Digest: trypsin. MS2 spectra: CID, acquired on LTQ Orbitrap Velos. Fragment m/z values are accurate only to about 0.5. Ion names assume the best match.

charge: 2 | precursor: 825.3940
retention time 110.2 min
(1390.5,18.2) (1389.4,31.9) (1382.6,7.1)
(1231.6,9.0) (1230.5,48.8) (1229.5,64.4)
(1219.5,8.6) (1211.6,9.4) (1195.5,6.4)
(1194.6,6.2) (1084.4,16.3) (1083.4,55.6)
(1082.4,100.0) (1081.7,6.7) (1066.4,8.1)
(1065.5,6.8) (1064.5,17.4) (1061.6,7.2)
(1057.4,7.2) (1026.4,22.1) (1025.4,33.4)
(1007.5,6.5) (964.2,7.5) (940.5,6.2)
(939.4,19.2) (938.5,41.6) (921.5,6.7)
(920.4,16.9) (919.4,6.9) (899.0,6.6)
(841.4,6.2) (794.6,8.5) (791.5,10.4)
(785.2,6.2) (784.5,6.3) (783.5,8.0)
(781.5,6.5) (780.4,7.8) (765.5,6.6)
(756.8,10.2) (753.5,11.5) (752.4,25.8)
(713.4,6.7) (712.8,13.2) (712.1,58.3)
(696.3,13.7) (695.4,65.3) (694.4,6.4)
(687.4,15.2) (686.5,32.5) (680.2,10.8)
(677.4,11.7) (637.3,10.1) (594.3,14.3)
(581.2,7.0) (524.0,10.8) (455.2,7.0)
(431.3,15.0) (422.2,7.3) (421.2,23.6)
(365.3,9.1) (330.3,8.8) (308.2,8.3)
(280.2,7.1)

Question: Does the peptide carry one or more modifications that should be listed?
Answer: Yes, the peptide carries carbamidomethylation on C3 and a heavy SILAC label on K14.

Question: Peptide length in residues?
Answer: Its length is 14 residues.

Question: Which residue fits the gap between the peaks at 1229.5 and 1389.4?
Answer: The separation is 159.9, consistent with cysteine (C) with carbamidomethylation at residue mass 160.0.

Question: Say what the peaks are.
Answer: 431.3 -> y3+, 594.3 -> y4+, 695.4 -> y5+, 752.4 -> y6+, 938.5 -> y8+, 1025.4 -> y9+, 1082.4 -> y10+, 1229.5 -> y11+, 1389.4 -> y12+, 421.2 -> b3+, 712.1 -> b6+, 841.4 -> b7+, 1219.5 -> b11+, 1382.6 -> b12+, 677.4 -> y5-H2O+, 791.5 -> y7-H2O+, 920.4 -> y8-H2O+, 1007.5 -> y9-H2O+, 1064.5 -> y10-H2O+, 1211.6 -> y11-H2O+, 686.5 -> y12-H2O++, 694.4 -> b6-H2O+, 422.2 -> b3+ iso1, 696.3 -> y5+ iso1, 753.5 -> y6+ iso1, 939.4 -> y8+ iso1, 1026.4 -> y9+ iso1, 1083.4 -> y10+ iso1, 1230.5 -> y11+ iso1, 1390.5 -> y12+ iso1

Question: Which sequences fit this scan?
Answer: FLC[Carbamidomethyl]FGSEGGTYYIK[Label:13C(6)15N(2)] [very high, 99%]

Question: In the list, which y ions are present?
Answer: y3, y4, y5, y6, y8, y9, y10, y11 and y12.

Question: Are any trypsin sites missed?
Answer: It has none.